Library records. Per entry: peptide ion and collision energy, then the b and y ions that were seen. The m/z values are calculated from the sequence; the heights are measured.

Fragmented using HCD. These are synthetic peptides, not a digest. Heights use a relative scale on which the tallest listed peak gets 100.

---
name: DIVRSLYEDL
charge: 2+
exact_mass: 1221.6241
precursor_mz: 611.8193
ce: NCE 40
Mz: [132.102, 229.118, 247.129, 484.288, 684.404, 847.467, 976.510, 1091.537]
h: [100.0, 53.8, 39.0, 44.3, 56.3, 46.1, 61.4, 73.7]
annotation: ["y1", "b2", "y2", "b4", "b6", "b7", "b8", "b9"]

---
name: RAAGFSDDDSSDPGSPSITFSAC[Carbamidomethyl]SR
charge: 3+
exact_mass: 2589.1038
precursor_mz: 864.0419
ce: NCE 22
Mz: [262.151, 299.183, 422.182, 493.219, 503.272, 511.712, 563.271, 580.251, 590.305, 606.788, 612.742, 661.268, 683.825, 689.779, 705.331, 727.319, 733.295, 741.338, 820.358, 825.337, 828.367, 828.370, 881.879, 932.403, 935.385, 941.451, 1022.417, 1028.483, 1109.449, 1125.536, 1224.476, 1366.642, 1378.551, 1465.583]
h: [2.7, 2.4, 8.1, 7.6, 4.7, 6.0, 93.4, 19.2, 2.6, 6.4, 12.8, 6.7, 100.0, 13.1, 3.2, 21.5, 37.0, 8.9, 4.2, 5.0, 47.9, 47.9, 4.2, 4.3, 4.4, 7.3, 4.0, 8.2, 7.7, 70.2, 73.4, 14.3, 3.7, 30.9]
annotation: ["y2", "b3", "y3", "y4", "b5", "b10^2", "y10^2", "y5", "b6", "y11^2", "b12^2", "b13^2", "y13^2", "b14^2", "b7", "y6", "b15^2", "y14^2", "b8", "b17^2", "y7", "y16^2", "b18^2", "b19^2", "b9", "y8", "b10", "y9", "b11", "y10", "b12", "y13", "b14", "b15"]

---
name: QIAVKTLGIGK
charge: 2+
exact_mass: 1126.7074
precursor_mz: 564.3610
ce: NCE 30
Mz: [147.113, 204.134, 242.150, 244.166, 313.187, 317.218, 358.737, 374.240, 408.271, 412.255, 443.790, 487.324, 491.308, 500.332, 588.372, 641.398, 716.466, 811.504, 815.535, 886.572, 924.588, 981.609, 999.656]
h: [21.8, 47.2, 25.0, 1.1, 12.5, 6.9, 8.6, 16.9, 5.2, 4.3, 26.1, 12.5, 5.8, 10.8, 36.7, 1.2, 55.0, 1.1, 24.2, 100.0, 1.3, 1.2, 4.1]
annotation: ["y1", "y2", "b2", "y5^2", "b3", "y3", "y7^2", "y4", "y8^2", "b4", "y9^2", "y5", "b10^2", "y10^2", "y6", "b6", "y7", "b8", "y8", "y9", "b9", "b10", "y10"]

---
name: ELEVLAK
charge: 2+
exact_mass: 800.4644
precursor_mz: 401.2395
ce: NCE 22
Mz: [147.113, 218.150, 243.134, 280.176, 331.234, 336.718, 372.177, 430.302, 471.245, 559.345, 672.429]
h: [16.9, 77.1, 6.7, 4.4, 100.0, 3.9, 1.6, 49.9, 0.5, 67.7, 3.0]
annotation: ["y1", "y2", "b2", "y5^2", "y3", "y6^2", "b3", "y4", "b4", "y5", "y6"]

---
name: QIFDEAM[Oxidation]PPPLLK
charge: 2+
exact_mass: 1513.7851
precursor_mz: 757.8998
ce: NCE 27
Mz: [147.113, 242.150, 260.197, 373.281, 389.218, 406.241, 441.760, 470.334, 504.245, 563.794, 567.386, 633.288, 637.328, 664.439, 693.871, 704.325, 811.475, 851.360, 882.512, 1011.554, 1126.581, 1255.603, 1273.650, 1368.687, 1386.734]
h: [4.5, 19.0, 6.2, 1.0, 4.5, 0.8, 0.5, 5.6, 2.4, 0.5, 9.2, 3.5, 3.3, 100.0, 0.8, 5.6, 16.9, 9.4, 16.1, 8.3, 12.2, 1.7, 29.9, 0.5, 0.5]
annotation: ["y1", "b2", "y2", "y3", "b3", "y7^2", "y8^2", "y4", "b4", "y10^2", "y5", "b5", "y11^2", "y6", "y12^2", "b6", "y7", "b7", "y8", "y9", "y10", "b11", "y11", "b12", "y12"]

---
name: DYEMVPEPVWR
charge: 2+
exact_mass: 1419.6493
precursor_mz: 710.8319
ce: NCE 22
Mz: [175.119, 279.098, 361.198, 392.211, 408.140, 441.745, 539.181, 557.319, 571.787, 638.249, 686.362, 783.415, 882.483, 1013.524, 1060.466, 1142.566]
h: [1.2, 6.9, 0.9, 2.4, 25.0, 0.5, 29.6, 3.2, 0.7, 24.1, 0.9, 100.0, 12.2, 6.7, 0.4, 1.9]
annotation: ["y1", "b2", "y2", "y6^2", "b3", "y7^2", "b4", "y4", "y9^2", "b5", "y5", "y6", "y7", "y8", "b9", "y9"]

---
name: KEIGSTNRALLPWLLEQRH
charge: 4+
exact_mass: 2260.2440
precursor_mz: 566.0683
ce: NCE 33
Mz: [156.077, 156.593, 220.622, 258.145, 285.143, 296.163, 312.178, 341.685, 360.198, 371.229, 395.231, 398.227, 427.582, 428.250, 440.236, 443.741, 479.259, 489.609, 491.267, 511.300, 515.282, 527.303, 535.801, 539.793, 569.279, 592.343, 596.335, 631.015, 640.870, 668.709, 682.363, 702.732, 711.724, 733.909, 790.451, 795.447, 846.993, 873.992, 886.474, 911.515, 917.508, 946.018, 957.511, 975.544, 981.526, 1002.560, 1070.595, 1078.579]
h: [40.9, 0.3, 4.4, 6.7, 13.7, 0.2, 7.1, 39.1, 0.2, 5.4, 0.6, 16.3, 0.8, 1.2, 44.7, 1.8, 9.7, 1.8, 1.7, 0.3, 0.7, 19.9, 42.0, 15.7, 66.9, 100.0, 1.4, 1.6, 33.5, 2.0, 79.2, 1.6, 1.7, 30.4, 9.1, 25.3, 0.4, 0.5, 0.6, 0.8, 0.6, 5.5, 0.9, 0.5, 5.4, 0.4, 1.7, 2.9]
annotation: ["y1", "y2^2", "y3^2", "b2", "y4^2", "b8^3", "y2", "y5^2", "y8^3", "b3", "b11^3", "y6^2", "b12^3", "b4", "y3", "b8^2", "b9^2", "b13^3", "y7^2", "y12^3", "b5", "b14^3", "b10^2", "y8^2", "y4", "b11^2", "y9^2", "y16^3", "b12^2", "y17^3", "y5", "b18^3", "y18^3", "b13^2", "b14^2", "y6", "b15^2", "y14^2", "b8", "b16^2", "y15^2", "y16^2", "b9", "b17^2", "y7", "y17^2", "b10", "y8"]

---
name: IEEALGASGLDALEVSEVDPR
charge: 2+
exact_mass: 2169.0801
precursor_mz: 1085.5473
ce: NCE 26
Mz: [175.119, 243.134, 272.172, 372.177, 387.199, 443.214, 486.267, 556.298, 613.319, 615.304, 615.310, 684.356, 702.342, 771.388, 801.410, 828.410, 930.453, 941.494, 1043.537, 1056.521, 1114.574, 1127.558, 1229.601, 1342.685, 1399.706, 1486.738, 1557.776, 1614.797]
h: [3.8, 7.4, 100.0, 7.2, 10.2, 28.5, 4.6, 7.5, 6.6, 5.1, 5.1, 8.6, 19.3, 4.4, 16.6, 4.8, 17.1, 6.2, 10.9, 3.8, 13.4, 7.3, 18.8, 8.6, 22.7, 30.2, 11.7, 34.9]
annotation: ["y1", "b2", "y2", "b3", "y3", "b4", "y4", "b5", "b6", "y11^2", "y5", "b7", "y6", "b8", "y7", "b9", "y8", "b10", "y9", "b11", "y10", "b12", "y11", "y12", "y13", "y14", "y15", "y16"]

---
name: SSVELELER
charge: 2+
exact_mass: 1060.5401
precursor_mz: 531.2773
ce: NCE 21
Mz: [175.071, 175.119, 274.140, 304.162, 394.711, 403.182, 417.246, 444.245, 487.761, 516.266, 546.288, 645.309, 659.372, 758.393, 788.415, 887.483]
h: [11.9, 4.9, 15.2, 5.6, 1.8, 20.3, 11.8, 27.9, 8.3, 9.3, 29.9, 4.3, 43.9, 1.6, 100.0, 15.9]
annotation: ["b2", "y1", "b3", "y2", "y6^2", "b4", "y3", "y7^2", "y8^2", "b5", "y4", "b6", "y5", "b7", "y6", "y7"]

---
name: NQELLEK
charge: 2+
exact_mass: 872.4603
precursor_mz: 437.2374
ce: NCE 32
Mz: [147.113, 243.109, 276.155, 372.151, 389.239, 485.235, 502.324, 631.366, 759.425]
h: [82.9, 27.5, 80.7, 12.6, 81.9, 5.5, 100.0, 67.4, 9.9]
annotation: ["y1", "b2", "y2", "b3", "y3", "b4", "y4", "y5", "y6"]

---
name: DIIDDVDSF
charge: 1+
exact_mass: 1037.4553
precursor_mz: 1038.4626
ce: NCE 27
Mz: [229.118, 342.202, 457.229, 572.256, 671.325, 786.352, 873.384]
h: [100.0, 49.0, 34.1, 95.3, 29.3, 15.4, 18.2]
annotation: ["b2", "b3", "b4", "b5", "b6", "b7", "b8"]

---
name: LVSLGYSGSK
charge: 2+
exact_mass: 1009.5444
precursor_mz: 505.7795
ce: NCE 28
Mz: [147.113, 213.160, 291.166, 300.192, 378.198, 541.262, 598.283, 633.361, 711.367, 798.399, 897.468]
h: [6.9, 29.2, 2.2, 6.0, 3.1, 3.8, 21.0, 1.6, 10.5, 100.0, 5.9]
annotation: ["y1", "b2", "y3", "b3", "y4", "y5", "y6", "b6", "y7", "y8", "y9"]

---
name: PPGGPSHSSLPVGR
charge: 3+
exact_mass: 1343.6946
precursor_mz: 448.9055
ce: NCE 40
Mz: [175.119, 195.113, 214.634, 232.140, 252.134, 271.176, 309.156, 315.653, 331.209, 359.169, 402.685, 426.738, 428.262, 470.254, 493.241, 518.780, 541.346, 547.291, 575.802, 624.328, 628.378, 715.410, 852.469, 939.501, 1150.596]
h: [37.3, 4.9, 10.1, 14.8, 2.3, 5.7, 11.1, 13.3, 12.2, 9.7, 3.3, 14.6, 100.0, 3.3, 27.3, 6.2, 16.4, 5.5, 14.7, 13.8, 43.0, 68.9, 16.9, 7.1, 4.1]
annotation: ["y1", "b2", "y4^2", "y2", "b3", "y5^2", "b4", "b7^2", "y3", "b8^2", "b9^2", "y8^2", "y4", "y9^2", "b6", "y10^2", "y5", "y11^2", "y12^2", "y13^2", "y6", "y7", "y8", "y9", "y12"]

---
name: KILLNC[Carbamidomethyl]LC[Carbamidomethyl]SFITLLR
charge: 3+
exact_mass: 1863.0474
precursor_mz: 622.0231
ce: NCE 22
Mz: [175.119, 288.203, 308.213, 355.270, 371.718, 401.287, 425.263, 428.260, 468.354, 502.335, 505.279, 508.275, 551.791, 615.419, 625.325, 641.836, 681.867, 698.857, 732.391, 742.428, 755.399, 762.487, 811.941, 849.519, 855.512, 1009.550, 1015.543, 1102.575, 1249.643]
h: [15.2, 6.0, 12.5, 5.5, 19.8, 16.5, 4.4, 6.7, 17.0, 100.0, 18.0, 17.0, 6.6, 79.9, 30.9, 7.4, 15.8, 4.4, 7.1, 30.1, 16.2, 35.2, 15.1, 59.2, 16.3, 49.2, 6.7, 17.2, 15.6]
annotation: ["y1", "y2", "y5^2", "b3", "b6^2", "y3", "y7^2", "b7^2", "b4", "y4", "y8^2", "b8^2", "b9^2", "y5", "b10^2", "y10^2", "b11^2", "y11^2", "b12^2", "b6", "y12^2", "y6", "y13^2", "y7", "b7", "y8", "b8", "b9", "b10"]